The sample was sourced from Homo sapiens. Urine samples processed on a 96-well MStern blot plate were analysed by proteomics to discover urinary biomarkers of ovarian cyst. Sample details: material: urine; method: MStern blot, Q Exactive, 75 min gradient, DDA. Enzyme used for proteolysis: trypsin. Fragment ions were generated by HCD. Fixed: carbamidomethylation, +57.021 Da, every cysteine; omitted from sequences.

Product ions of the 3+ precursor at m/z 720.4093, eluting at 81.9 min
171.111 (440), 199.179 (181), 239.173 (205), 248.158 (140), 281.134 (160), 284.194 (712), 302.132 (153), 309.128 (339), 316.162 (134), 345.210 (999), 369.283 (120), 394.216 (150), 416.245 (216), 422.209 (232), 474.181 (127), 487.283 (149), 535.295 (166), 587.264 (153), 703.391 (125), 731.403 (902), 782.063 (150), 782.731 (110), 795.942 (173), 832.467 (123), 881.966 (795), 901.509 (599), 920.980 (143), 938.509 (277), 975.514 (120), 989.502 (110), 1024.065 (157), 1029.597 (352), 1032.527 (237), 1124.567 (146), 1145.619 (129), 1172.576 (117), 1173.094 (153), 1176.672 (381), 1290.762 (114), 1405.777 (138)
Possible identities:
1) LGLLGDSVDIFKGIPFAAPTK, probability 99%
Molecular formula: C102H163N23O28
Intensity explained: 62%
Cleavages seen: 12 of 20
Neutral mass: 2158.206 Da
Stretches of unproven order: L1-G2, G5-D6, S7-I10, G13-I14, P15-F16, T20-K21
Annotation: 171.111 b2; 248.158 y2; 284.194 b3; 302.132 int. DSV; 316.162 int. PFA; 345.210 y3; 416.245 y4; 487.283 y5; 731.403 y7; 795.942 y15^2; 881.966 y17^2; 901.509 y9; 938.509 y18^2; 1029.597 y10; 1176.672 y11